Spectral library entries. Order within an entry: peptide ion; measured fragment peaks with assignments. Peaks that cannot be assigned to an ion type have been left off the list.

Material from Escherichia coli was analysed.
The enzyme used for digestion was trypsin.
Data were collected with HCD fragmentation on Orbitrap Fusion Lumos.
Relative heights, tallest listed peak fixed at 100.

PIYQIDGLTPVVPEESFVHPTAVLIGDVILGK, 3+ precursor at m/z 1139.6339
183.149	24	a(2)
197.129	11	internal-PV
204.135	17	y(2)
211.145	28	b(2)
292.130	16	internal-YQ
296.198	7	internal-PVV
317.219	19	y(3)
374.209	16	b(3)
387.189	9	internal-DGLT
397.245	9	internal-TPVV
443.178	7	internal-PEES
502.268	50	b(4)
587.358	10	a(5)
615.352	25	b(5)
644.401	7	y(6)
689.319	10	internal-PEESFV
701.420	13	y(7)
707.926	9	y(14)-H2O(2+)
730.380	34	b(6)
787.402	18	b(7)
872.490	11	a(8)
883.516	8	y(17)(2+)
900.485	35	b(8)
948.035	8	y(18)(2+)
983.525	22	b(9)-H2O
1001.533	62	b(9)
1061.087	53	y(20)(2+)
1110.081	10	b(20)(2+)
1110.620	13	y(21)(2+)
1111.120	19	y(21)(2+) iso1
1133.964	32	p-NH3(3+)
1198.744	7	y(12)
1208.682	100	y(23)(2+)
1259.204	53	y(24)(2+)
1295.797	58	y(13)
1296.719	14	b(12)
1315.745	12	y(25)(2+)
1344.263	9	y(26)(2+)
1344.762	28	y(26)(2+) iso1
1401.771	17	y(27)(2+)
1402.275	41	y(27)(2+) iso1
1432.860	16	y(14)
1458.311	12	y(28)(2+)
Confidence: firm, 99%

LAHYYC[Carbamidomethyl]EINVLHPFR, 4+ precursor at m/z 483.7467
157.134	15	a(2)
175.119	17	y(1)
185.129	14	b(2)
278.654	12	y(4)(2+)
322.189	18	b(3)
327.204	14	internal-INV
335.196	16	y(5)(2+)
339.168	12	internal-EIN-H2O
357.178	14	internal-EIN
384.730	13	y(6)(2+)
404.677	19	b(6)(2+)
419.241	85	y(3)
441.752	100	y(7)(2+)
469.199	33	b(7)(2+)
479.245	25	p-H2O(4+)
479.494	34	p-NH3(4+)
498.295	72	y(8)(2+)
553.811	14	y(9)-H2O(2+)
556.301	56	y(4)
562.816	43	y(9)(2+)
583.286	11	y(13)(3+)
606.964	19	y(14)(3+)
642.832	14	y(10)(2+)
648.316	29	b(5)
669.385	51	y(5)
768.452	10	y(6)
808.347	17	b(6)
882.496	20	y(7)
937.390	49	b(7)
Confidence: firm, 99%

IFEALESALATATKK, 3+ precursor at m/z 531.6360
157.134	2	internal-AL-CO
173.093	2	internal-AT
183.077	1	internal-EA-H2O
185.129	2	internal-AL
201.088	4	internal-EA
215.140	1	internal-LE-CO
230.151	1	internal-TK
233.166	43	a(2)
243.135	3	internal-LE
249.124	3	internal-FE-CO
261.161	23	b(2)
275.209	2	y(2)
277.119	6	internal-FE
296.162	2	internal-EAL-H2O
310.194	1	y(6)(2+)
314.172	3	internal-EAL
348.157	6	internal-FEA
366.736	1	y(7)(2+)
376.257	2	y(3)
390.204	4	b(3)
433.246	1	a(4)
443.216	1	internal-EALE
445.771	2	y(9)(2+)
447.295	3	y(4)
461.242	3	b(4)
493.942	3	y(14)(3+)
501.287	2	y(10)-H2O(2+)
510.293	4	y(10)(2+)
525.634	1	p-H2O(3+)
548.342	9	y(5)
566.835	11	y(11)(2+)
574.326	1	b(5)
601.370	1	y(6)-H2O
602.353	23	y(12)(2+)
619.380	15	y(6)
657.870	14	y(13)-H2O(2+)
666.875	100	y(13)(2+)
731.404	2	y(14)-H2O(2+)
732.464	10	y(7)
740.409	63	y(14)(2+)
772.391	1	b(7)-H2O
803.502	7	y(8)
843.427	1	b(8)-H2O
861.438	2	b(8)
872.523	1	y(9)-H2O
890.534	18	y(9)
1001.565	2	y(10)-H2O
1019.576	15	y(10)
1132.660	5	y(11)
1203.698	4	y(12)
Confidence: firm, 99%